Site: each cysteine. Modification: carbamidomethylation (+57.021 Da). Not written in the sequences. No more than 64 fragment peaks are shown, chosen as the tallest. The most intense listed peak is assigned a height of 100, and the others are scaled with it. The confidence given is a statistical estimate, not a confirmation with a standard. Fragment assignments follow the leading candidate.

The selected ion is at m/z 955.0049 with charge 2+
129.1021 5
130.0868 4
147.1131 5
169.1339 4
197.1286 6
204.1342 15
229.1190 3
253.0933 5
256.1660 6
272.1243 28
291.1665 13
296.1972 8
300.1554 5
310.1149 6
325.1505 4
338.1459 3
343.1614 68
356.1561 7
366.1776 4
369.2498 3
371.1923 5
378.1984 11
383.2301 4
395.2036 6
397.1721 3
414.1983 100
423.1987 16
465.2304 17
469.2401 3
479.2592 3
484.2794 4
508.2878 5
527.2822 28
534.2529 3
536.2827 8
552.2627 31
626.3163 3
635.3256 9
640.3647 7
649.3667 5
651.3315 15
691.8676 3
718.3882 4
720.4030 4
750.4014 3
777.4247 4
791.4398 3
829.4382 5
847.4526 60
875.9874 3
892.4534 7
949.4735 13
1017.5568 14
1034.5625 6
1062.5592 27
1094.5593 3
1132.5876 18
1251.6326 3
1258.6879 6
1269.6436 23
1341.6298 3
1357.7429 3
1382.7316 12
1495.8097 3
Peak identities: 147.1131 [y1 +K], 204.1342 [y2 +G], 291.1665 [y3 +S], 378.1984 [y4 +S], 465.2304 [y5 +S], 552.2627 [y6 +S], 651.3315 [y7 +V], 750.4014 [y8 +V], 847.4526 [y9 +P], 1017.5568 [y11 +GI], 1132.5876 [y12 +D], 1269.6436 [y13 +H], 635.3256 [y13++], 1382.7316 [y14 +L], 691.8676 [y14++], 1495.8097 [y15 +L], 875.9874 [y18++ +LAA], 272.1243 [b2 +(+43.01)-DL], 343.1614 [b3 +A], 414.1983 [b4 +A], 527.2822 [b5 +L], 640.3647 [b6 +L], 777.4247 [b7 +H], 892.4534 [b8 +D], 949.4735 [b9 +G], 1062.5592 [b10 +I], 1258.6879 [b12 +PV], 1357.7429 [b13 +V], 129.1021 [y1-H2O], 130.0868 [y1-NH3], 534.2529 [y6-H2O], 829.4382 [y9-H2O], 1251.6326 [y13-H2O], 626.3163 [y13-H2O++], 325.1505 [b3-H2O], 1034.5625 [a10], 169.1339 [int. PV-CO], 197.1286 [int. PV], 253.0933 [int. HD], 256.1660 [int. LAA], 296.1972 [int. PVV], 310.1149 [int. HDG], 366.1776 [int. LHD], 369.2498 [int. LAAL], 383.2301 [int. PVVS], 423.1987 [int. LHDG], 479.2592 [int. LLHD]
Suggested sequence: (+43.01)-DLAALLHDGIPVVSSSSGK
Conf.: firm, 99%
Molecular formula: C82H137N23O29
Explained intensity: 90%
Bond coverage: 18 of 18
Protein match: Apoptotic protease-activating factor 1 (APAF1, O14727)
Neutral mass: 1907.995 Da
Order not shown by the fragments: none

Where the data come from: The biological material was derived from Homo sapiens. Experimental condition: clinical group: histologically normal; time: adult; material: monocytes; extract: basic reversed-phase peptide fractionation; method: basic reversed-phase fractionation, LTQ Orbitrap Elite; fraction: 16. The digestion used trypsin. Note that fragmentation was by HCD.